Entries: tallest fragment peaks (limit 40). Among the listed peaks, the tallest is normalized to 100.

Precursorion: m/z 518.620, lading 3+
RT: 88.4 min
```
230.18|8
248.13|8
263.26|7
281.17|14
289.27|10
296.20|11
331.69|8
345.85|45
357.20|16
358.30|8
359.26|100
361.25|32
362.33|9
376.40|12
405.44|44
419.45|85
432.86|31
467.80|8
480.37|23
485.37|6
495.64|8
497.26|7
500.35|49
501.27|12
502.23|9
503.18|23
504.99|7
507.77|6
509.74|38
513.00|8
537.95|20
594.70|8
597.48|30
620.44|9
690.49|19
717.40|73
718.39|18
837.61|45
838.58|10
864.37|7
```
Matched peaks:
y2	361.25
y5	620.44
y6	717.40
y6 2+	359.26
y7	864.37
y7 2+	432.86
y9 2+	537.95
y10 2+	594.70
b2	480.37
b3 2+	289.27
b4 2+	345.85
b5	837.61
b5 2+	419.45
b6 2+	467.80
b9 2+	597.48
b4 or b10 2+	690.49
precursor-H2O 3+	513.00
y2 isotope	362.33
y6 isotope	718.39
b5 isotope	838.58
Putative peptide: (tmt)-HIPLFPGSDWR
Certainty: confident
PTMs: a TMT 6/10/11-plex tag on the N-terminus; Backbone bonds with an ion: 7 of 10; Source protein: DNA (cytosine-5)-methyltransferase 1 (Dnmt1, P13864); Protein's organism: Mus musculus; Measured neutral mass: 1552.838 Da; Residues whose order the peaks leave open: G7-D9, W10-R11

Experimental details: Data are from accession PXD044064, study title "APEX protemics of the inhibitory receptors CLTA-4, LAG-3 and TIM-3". The origin of the sample is Mus musculus. Recorded for this sample: strain: CL4 TCR transgenic BALB/c; material: CD8+ cytotoxic T cells; medium: IL-2 medium; extract: streptavidin pull-down of APEX2 biotinylated proteins. Digestion enzyme: trypsin. Spectra from Orbitrap Fusion, fragmentation method CID. The fragment scans are low resolution (about ±0.5 m/z).